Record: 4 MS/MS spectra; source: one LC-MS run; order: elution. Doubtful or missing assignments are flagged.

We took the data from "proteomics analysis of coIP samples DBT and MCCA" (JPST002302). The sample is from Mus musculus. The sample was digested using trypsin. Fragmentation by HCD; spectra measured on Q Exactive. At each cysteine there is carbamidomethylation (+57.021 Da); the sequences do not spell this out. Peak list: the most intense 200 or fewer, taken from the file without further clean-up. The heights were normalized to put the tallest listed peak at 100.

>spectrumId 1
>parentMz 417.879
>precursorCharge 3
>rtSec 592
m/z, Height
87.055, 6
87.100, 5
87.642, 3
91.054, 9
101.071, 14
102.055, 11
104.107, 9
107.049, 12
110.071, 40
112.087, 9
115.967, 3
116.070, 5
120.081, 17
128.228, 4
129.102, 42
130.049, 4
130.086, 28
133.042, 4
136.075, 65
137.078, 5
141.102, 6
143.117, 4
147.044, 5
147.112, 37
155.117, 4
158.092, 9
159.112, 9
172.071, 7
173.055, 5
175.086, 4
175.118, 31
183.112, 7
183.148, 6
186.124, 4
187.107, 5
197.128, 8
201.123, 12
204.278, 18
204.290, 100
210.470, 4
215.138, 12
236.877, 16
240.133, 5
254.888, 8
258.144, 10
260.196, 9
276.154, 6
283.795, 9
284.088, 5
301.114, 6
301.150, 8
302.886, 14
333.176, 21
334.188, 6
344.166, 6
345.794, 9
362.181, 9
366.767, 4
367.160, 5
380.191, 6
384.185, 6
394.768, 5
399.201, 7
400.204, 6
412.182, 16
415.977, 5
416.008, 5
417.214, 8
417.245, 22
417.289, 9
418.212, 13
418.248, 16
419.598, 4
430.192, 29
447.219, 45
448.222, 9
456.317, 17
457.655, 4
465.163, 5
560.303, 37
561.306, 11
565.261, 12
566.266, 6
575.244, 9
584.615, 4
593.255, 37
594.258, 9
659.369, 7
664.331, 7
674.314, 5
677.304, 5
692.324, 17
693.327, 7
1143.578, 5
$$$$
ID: KGDEYVINGQ(deam)K
Estimated probability: 98%
Chemical formula: C54H86N14O20; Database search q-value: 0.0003; From protein: Medium-chain specific acyl-CoA dehydrogenase, mitochondrial (Acadm, P45952); Measured neutral mass: 1250.615 Da
Peak identities:
87.055 immonium N
102.055 immonium E
129.102 y1-H2O+
130.086 y1-NH3+
136.075 immonium Y
137.078 immonium Y isotope
147.112 y1+
186.124 b2+
258.144 y2-H2O+
276.154 y2+
301.114 internal-NGQ(deam)
301.150 b3+
333.176 y3+
412.182 b4-H2O+
430.192 b4+
447.219 y4+
448.222 y4+ isotope
465.163 internal-GDEY
560.303 y5+
561.306 y5+ isotope
565.261 a5+
566.266 a5+ isotope
575.244 b5-H2O+
593.255 b5+
594.258 b5+ isotope
659.369 y6+
664.331 a6+
674.314 b6-H2O+
692.324 b6+
693.327 b6+ isotope

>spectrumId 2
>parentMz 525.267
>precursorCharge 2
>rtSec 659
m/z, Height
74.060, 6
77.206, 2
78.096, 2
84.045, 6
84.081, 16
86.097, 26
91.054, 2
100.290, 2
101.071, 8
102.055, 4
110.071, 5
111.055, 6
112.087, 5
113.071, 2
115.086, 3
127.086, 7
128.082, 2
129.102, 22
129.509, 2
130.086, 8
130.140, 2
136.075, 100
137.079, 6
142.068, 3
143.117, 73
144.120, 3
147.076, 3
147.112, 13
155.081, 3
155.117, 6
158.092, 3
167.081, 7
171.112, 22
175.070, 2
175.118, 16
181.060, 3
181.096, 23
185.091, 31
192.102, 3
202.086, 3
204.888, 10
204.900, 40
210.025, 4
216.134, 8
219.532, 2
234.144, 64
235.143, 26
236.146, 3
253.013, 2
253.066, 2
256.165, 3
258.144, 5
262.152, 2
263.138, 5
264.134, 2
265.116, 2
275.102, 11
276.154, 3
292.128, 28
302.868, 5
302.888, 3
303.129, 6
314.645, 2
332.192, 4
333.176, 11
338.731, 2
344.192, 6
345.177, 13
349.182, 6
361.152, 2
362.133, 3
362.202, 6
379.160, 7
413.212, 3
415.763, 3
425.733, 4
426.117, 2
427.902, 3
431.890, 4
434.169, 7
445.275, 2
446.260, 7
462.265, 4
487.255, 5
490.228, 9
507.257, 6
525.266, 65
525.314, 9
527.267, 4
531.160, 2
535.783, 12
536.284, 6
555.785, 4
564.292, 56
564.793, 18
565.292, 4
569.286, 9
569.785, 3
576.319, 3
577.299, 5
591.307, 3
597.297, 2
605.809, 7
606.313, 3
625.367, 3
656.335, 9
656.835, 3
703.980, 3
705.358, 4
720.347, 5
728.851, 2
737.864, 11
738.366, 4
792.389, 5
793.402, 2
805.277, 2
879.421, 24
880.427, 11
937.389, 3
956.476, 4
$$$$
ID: AVSSQMIGQ(deam)K
Estimated probability: 98%
Chemical formula: C43H76N12O16S; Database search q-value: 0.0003; From protein: Succinate--CoA ligase [ADP-forming] subunit beta, mitochondrial (Sucla2, Q9Z2I9); Measured neutral mass: 1048.519 Da
Peak identities:
84.045 immonium Q-NH3
84.081 immonium K-NH3
86.097 immonium L/I
101.071 immonium Q
129.102 y1-H2O+
130.086 y1-NH3+
143.117 a2+
144.120 a2+ isotope
147.112 y1+
171.112 b2+
258.144 b3+
276.154 y2+
303.129 internal-SSQ
333.176 y3+
345.177 b4+
434.169 internal-SSQM
446.260 y4+
525.266 precursor++
577.299 y5+
705.358 y6+
792.389 y7+
879.421 y8+
880.427 y8+ isotope

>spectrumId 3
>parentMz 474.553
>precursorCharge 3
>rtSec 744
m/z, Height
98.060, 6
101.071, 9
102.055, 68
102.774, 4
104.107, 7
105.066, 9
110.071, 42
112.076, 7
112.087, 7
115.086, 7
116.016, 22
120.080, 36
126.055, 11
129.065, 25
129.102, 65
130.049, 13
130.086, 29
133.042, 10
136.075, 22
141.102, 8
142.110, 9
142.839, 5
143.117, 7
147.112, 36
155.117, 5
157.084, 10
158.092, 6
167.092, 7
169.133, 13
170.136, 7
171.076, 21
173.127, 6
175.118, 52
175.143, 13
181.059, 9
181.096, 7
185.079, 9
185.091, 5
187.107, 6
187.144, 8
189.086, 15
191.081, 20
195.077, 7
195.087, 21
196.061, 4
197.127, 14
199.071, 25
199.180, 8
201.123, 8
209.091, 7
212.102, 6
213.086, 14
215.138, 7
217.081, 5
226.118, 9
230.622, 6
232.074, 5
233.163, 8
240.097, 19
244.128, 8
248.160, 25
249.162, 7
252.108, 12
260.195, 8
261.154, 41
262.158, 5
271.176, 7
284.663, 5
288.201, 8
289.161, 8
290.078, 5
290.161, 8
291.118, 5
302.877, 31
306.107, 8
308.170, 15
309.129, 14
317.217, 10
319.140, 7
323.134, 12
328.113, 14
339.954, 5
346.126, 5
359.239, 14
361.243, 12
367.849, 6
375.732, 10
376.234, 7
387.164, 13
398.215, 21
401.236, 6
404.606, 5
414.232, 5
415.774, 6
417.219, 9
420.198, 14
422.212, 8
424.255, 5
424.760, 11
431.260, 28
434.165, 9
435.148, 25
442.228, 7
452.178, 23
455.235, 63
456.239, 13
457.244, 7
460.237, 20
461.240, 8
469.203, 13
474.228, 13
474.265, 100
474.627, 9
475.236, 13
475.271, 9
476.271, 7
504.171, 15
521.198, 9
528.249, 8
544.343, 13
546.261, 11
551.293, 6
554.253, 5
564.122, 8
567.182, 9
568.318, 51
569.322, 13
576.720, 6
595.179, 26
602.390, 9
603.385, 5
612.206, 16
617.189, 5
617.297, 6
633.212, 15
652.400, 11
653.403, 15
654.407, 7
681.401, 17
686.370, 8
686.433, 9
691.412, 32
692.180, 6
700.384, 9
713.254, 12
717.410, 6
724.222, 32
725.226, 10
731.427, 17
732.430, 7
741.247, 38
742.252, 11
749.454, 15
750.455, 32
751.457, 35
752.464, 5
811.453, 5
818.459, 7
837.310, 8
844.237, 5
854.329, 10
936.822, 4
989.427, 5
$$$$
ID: KGDECELLGHNK with a sodium ion in place of a proton (+21.982 Da) (unlocalised)
Estimated probability: 90%
From protein: Elongation factor Tu, mitochondrial (Tufm, Q8BFR5); Measured neutral mass: 1420.637 Da
Peak identities:
102.055 immonium E
110.071 immonium H
129.102 y1-H2O+
130.086 y1-NH3+
133.042 immonium C(cam)
147.112 y1+
244.128 y2-NH3+
261.154 y2+
262.158 y2+ isotope
284.663 y5++
306.107 b3-NH3+
308.170 internal-LGH
309.129 internal-GHN
323.134 b3+
398.215 y3+
422.212 internal-LGHN
434.165 b4-H2O+
435.148 b4-NH3+
452.178 b4+
455.235 y4+
456.239 y4+ isotope
457.244 y4+ 2nd isotope
551.293 y5-NH3+
568.318 y5+
569.322 y5+ isotope
595.179 b5-NH3+
612.206 b5+
681.401 y6+
713.254 a6+
724.222 b6-NH3+
725.226 b6-NH3+ isotope
741.247 b6+
742.252 b6+ isotope
837.310 b7-NH3+
854.329 b7+

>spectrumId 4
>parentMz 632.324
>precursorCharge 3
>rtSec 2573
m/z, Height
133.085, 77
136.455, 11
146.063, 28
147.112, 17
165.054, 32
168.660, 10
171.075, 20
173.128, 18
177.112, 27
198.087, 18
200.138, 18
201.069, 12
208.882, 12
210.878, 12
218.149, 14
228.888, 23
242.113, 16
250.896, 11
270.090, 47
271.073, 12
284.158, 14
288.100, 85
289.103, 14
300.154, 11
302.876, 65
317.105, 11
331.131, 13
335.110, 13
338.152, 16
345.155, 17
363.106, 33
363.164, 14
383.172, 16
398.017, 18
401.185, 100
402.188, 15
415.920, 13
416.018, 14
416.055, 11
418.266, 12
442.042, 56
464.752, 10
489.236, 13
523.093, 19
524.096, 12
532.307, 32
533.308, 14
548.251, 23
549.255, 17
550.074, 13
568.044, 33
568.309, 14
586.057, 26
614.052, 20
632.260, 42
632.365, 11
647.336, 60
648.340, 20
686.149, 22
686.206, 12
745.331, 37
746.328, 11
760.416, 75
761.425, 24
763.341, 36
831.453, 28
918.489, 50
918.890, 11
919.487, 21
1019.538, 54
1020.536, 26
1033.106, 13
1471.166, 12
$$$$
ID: (+26)-M(ox)NLFQSITSALDNSLAK
Estimated probability: 75%
Measured neutral mass: 1893.950 Da
Peak identities:
146.063 a1+
147.112 y1+
200.138 y2-H2O+
218.149 y2+
270.090 b2-H2O+
271.073 b2-NH3+
288.100 b2+
289.103 b2+ isotope
300.154 internal-ALD
345.155 internal-FQS-H2O
363.164 internal-FQS
383.172 b3-H2O+
401.185 b3+
402.188 b3+ isotope
418.266 y4+
532.307 y5+
533.308 y5+ isotope
548.251 b4+
549.255 b4+ isotope
647.336 y6+
648.340 y6+ isotope
745.331 b6-H2O+
746.328 b6-H2O+ isotope
760.416 y7+
761.425 y7+ isotope
763.341 b6+
831.453 y8+
918.489 y9+
919.487 y9+ isotope
1019.538 y10+
1020.536 y10+ isotope